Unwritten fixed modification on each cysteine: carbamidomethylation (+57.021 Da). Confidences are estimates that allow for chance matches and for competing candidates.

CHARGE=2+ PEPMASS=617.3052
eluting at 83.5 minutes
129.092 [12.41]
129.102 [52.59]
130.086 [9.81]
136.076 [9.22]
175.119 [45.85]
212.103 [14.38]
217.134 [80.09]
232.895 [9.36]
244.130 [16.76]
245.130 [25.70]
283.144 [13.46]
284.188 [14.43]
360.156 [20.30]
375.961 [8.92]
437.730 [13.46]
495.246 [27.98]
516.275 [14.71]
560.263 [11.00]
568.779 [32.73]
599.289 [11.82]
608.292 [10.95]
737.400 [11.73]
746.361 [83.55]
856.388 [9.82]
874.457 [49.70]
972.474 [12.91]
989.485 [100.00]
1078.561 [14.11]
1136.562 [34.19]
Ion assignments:
175.119  y1
516.275  y4
746.361  y6
874.457  y7
437.730  y7(2+)
989.485  y8
495.246  y8(2+)
1136.562  y9
568.779  y9(2+)
245.130  b2
360.156  b3
560.263  y9-NH3(2+)
599.289  b5-H2O
217.134  a2
608.292  precursor-H2O(2+)
244.130  int(DK)
Peptide call: PFDKETGFHR, probability 99%
Mods: none; Formula: C56H80N16O16; Bond coverage: 6 of 9; Source protein: SRA stem-loop-interacting RNA-binding protein, mitochondrial (SLIRP, Q9GZT3); Position in protein: 51-60; Protein's organism: Homo sapiens; Specificity: one end was not made by the enzyme

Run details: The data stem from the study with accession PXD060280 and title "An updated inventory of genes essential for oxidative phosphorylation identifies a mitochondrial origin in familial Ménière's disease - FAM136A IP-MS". Sample: Homo sapiens. Peptides were produced with trypsin as the protease. Run on Orbitrap Exploris 480, fragmented with HCD.